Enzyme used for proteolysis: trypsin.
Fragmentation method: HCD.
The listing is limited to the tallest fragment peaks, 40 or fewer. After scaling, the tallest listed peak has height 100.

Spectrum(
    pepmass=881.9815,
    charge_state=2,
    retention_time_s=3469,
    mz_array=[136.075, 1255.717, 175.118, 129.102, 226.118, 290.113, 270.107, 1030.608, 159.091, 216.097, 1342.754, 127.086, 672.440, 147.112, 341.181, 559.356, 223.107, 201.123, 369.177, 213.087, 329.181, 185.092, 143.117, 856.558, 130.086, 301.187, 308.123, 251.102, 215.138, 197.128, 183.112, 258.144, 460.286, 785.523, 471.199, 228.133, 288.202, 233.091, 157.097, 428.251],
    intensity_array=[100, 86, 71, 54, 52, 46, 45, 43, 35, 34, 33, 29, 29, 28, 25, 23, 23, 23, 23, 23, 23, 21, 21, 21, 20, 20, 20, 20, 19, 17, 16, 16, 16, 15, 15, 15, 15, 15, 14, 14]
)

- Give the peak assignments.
  imm Y at 136.075; y1+ at 175.118; a2+ at 223.107; b2-H2O+ at 233.091; b2+ at 251.102; int SGL at 258.144; y2+ at 288.202; b3-H2O+ at 290.113; b3+ at 308.123; y4+ at 460.286; y5+ at 559.356; y6+ at 672.440; y7+ at 785.523; y8+ at 856.558; y12+ at 1342.754

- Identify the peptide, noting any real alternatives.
  1) YSGLTPQC(cam)AIIVATIR, probability 0.99

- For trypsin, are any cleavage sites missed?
  The peptide contains none.

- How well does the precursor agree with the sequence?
  The expected m/z is 881.9796, making the error +2.1 ppm.